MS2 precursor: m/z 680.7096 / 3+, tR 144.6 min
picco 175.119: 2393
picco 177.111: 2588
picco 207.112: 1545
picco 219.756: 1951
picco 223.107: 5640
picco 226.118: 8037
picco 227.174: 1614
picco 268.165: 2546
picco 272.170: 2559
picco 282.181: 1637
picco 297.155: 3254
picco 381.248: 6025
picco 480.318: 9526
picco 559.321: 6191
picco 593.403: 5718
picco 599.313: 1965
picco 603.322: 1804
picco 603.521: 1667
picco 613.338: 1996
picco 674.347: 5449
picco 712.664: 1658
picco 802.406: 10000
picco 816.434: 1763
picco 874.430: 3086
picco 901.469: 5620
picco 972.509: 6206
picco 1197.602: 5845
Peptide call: SYPGLLVIPQAVQDSSLPR
Conf.: 90%
Modifications: none | Calculated monoisotopic mass: 2039.1051 Da | Intensity explained: 84% | Source protein: Myotubularin-related protein 13 (Sbf2, E9PXF8) | Neutral mass: 2039.107 Da | Order not fixed by the main ion series: S1-I8, P9-Q10, S15-L17
Marked peaks:
m/z 175.119: y1
m/z 272.170: y2
m/z 559.321: y5
m/z 674.347: y6
m/z 802.406: y7
m/z 901.469: y8
m/z 972.509: y9
m/z 1197.602: y11
m/z 599.313: y11^2
m/z 613.338: b6-H2O
m/z 223.107: a2
m/z 226.118: internal PQ
m/z 227.174: internal LL
m/z 268.165: internal PGL
m/z 297.155: internal PQA
m/z 381.248: internal PGLL
m/z 480.318: internal PGLLV
m/z 593.403: internal PGLLVI

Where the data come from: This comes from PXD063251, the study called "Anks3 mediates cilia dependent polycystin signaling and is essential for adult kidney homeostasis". The sample derives from Mus musculus. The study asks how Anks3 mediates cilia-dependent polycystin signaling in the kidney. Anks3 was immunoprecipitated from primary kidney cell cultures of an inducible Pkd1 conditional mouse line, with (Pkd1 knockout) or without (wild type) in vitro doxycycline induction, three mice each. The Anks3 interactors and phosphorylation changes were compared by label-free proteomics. Anti-Anks3 immunoprecipitation with Protein G magnetic beads; SDS-PAGE, 75 kDa band excised, in-gel reduction, alkylation and trypsin digestion; nanoACQUITY C18 nanoLC, Orbitrap HCD MS/MS, label-free quantitation, triplicate injections. enzyme=trypsin. Instrument of acquisition: Q Exactive Plus.